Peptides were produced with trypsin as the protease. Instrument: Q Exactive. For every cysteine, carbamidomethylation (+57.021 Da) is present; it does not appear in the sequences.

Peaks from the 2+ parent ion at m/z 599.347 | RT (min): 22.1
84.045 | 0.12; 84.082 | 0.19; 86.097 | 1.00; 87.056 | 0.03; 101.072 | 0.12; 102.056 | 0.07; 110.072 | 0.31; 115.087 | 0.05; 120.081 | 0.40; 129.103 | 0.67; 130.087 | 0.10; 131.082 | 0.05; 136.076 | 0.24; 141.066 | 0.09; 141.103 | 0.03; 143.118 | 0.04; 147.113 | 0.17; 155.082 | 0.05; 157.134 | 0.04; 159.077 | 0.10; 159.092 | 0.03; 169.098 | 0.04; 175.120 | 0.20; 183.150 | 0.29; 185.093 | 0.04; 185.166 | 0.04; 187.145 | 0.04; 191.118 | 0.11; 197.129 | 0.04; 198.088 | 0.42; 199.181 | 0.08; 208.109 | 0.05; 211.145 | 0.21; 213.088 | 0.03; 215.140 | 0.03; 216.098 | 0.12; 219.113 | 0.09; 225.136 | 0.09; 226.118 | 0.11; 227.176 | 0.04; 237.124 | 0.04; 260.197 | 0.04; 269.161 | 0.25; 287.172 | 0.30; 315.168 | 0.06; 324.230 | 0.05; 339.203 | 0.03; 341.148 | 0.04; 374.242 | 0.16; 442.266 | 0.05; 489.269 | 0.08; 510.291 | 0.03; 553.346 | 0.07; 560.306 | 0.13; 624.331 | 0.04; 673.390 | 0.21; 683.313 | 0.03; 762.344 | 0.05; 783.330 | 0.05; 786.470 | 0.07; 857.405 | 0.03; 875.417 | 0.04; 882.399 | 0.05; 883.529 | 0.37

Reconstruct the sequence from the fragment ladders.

Since the precursor at m/z 599.347 has charge 2+, its neutral mass is 1196.679 Da.

From the C-terminus, the y series, with water plus one proton (19.018) as its origin:
y1 147.113: +128.095 = K
y2 260.197: +113.084 = L/I
y? 374.242: +114.045 = a mass that would fit N, or G + G
y? 489.269: +115.027 = D
y? 560.306: +71.037 = A
y? 673.390: +113.084 = L/I
y? 786.470: +113.080 = L/I
y? 883.529: +97.059 = P
Intact peptide (MH+) less the final y ion: 314.16 = a gap that may be K + W, or Q + W (this step gives no order)

Series: b; read from: N-terminus; start: a proton (1.007):
b2 159.077: +158.070 = a gap that may be A + S, or G + T (this step gives no order)
b3 216.098: +57.021 = G
b4 315.168: +99.070 = V

These steps get as far as <gap 158.070>GVPLLAD<gap 114.045>LK, leaving the gaps open. Mass does not tell L from I, so L stands for either.

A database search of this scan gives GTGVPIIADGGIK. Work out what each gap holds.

158.070 = GT (calculated 158.069)
114.045 = GG (calculated 114.043)
Whole peptide: calculated 1196.676 Da, measured 1196.679.

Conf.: 99%
Fragment annotation: 147.113 (y1) | 260.197 (y2) | 374.242 (y4) | 489.269 (y5) | 560.306 (y6) | 673.390 (y7) | 786.470 (y8) | 883.529 (y9) | 442.266 (y9^2+) | 159.077 (b2) | 216.098 (b3) | 315.168 (b4) | 129.103 (y1-H2O) | 130.087 (y1-NH3) | 141.066 (b2-H2O) | 198.088 (b3-H2O) | 131.082 (a2) | 287.172 (a4) | 324.230 (internal-PII) | 510.291 (internal-PIIAD) | 84.082 (immonium K-NH3) | 86.097 (immonium L/I)